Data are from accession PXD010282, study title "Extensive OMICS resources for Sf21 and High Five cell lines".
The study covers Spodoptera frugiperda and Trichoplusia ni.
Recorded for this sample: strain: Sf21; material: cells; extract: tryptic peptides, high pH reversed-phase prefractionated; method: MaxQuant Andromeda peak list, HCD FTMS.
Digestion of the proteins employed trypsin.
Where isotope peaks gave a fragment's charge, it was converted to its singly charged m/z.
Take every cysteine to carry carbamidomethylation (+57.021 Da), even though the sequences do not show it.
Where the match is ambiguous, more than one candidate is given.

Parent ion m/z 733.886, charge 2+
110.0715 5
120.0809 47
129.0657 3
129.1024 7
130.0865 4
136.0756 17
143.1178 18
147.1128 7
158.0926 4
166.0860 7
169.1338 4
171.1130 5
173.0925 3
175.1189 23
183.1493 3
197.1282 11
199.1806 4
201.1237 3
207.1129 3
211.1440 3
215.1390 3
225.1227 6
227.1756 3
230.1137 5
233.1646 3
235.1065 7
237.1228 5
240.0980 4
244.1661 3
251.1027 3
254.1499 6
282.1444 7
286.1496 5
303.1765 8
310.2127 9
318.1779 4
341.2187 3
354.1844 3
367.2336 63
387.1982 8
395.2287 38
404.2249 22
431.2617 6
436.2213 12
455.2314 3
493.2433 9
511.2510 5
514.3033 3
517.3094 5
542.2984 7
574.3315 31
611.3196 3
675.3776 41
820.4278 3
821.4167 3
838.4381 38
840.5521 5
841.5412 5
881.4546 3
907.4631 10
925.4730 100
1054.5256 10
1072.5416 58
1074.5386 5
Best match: [Gln->pyro-Glu]-QIGLFSYTGLTQR
Confidence in the match: 0.99
Modifications: cyclisation to pyroglutamate on the N-terminus
Chemical formula: C67H103N17O20
Calculated mass: 1465.7565 Da
Backbone bonds with an ion: 11 of 12
Precursor neutral mass: 1465.757 Da
Residues the ladder does not order: Q1-I2
Explained peaks:
110.0715 5 ?
120.0809 47 Imm-F
129.0657 3 ?
129.1024 7 ?
130.0865 4 ?
136.0756 17 Imm-Y
143.1178 18 internal-IG-CO
147.1128 7 ?
158.0926 4 y1-NH3
166.0860 7 ?
169.1338 4 ?
171.1130 5 internal-IG
173.0925 3 ?
175.1189 23 y1
183.1493 3 ?
197.1282 11 a2
199.1806 4 ?
201.1237 3 ?
207.1129 3 b2-H2O
211.1440 3 ?
215.1390 3 internal-LT
225.1227 6 b2
227.1756 3 ?
230.1137 5 internal-TQ
233.1646 3 ?
235.1065 7 internal-FS
237.1228 5 ?
240.0980 4 ?
244.1661 3 ?
251.1027 3 internal-SY
254.1499 6 a3
282.1444 7 b3
286.1496 5 y2-NH3
303.1765 8 y2
310.2127 9 ?
318.1779 4 ?
341.2187 3 ?
354.1844 3 ?
367.2336 63 a4
387.1982 8 y3-NH3
395.2287 38 b4
404.2249 22 y3
431.2617 6 internal-IGLF
436.2213 12 ?
455.2314 3 ?
493.2433 9 ?
511.2510 5 internal-LFSY
514.3033 3 a5
517.3094 5 y4
542.2984 7 b5
574.3315 31 y5
611.3196 3 b6-H2O
675.3776 41 y6
820.4278 3 y7-H2O
821.4167 3 y7-NH3
838.4381 38 y7
840.5521 5 ?
841.5412 5 ?
881.4546 3 ?
907.4631 10 y8-H2O
925.4730 100 y8
1054.5256 10 y9-H2O
1072.5416 58 y9
1074.5386 5 ?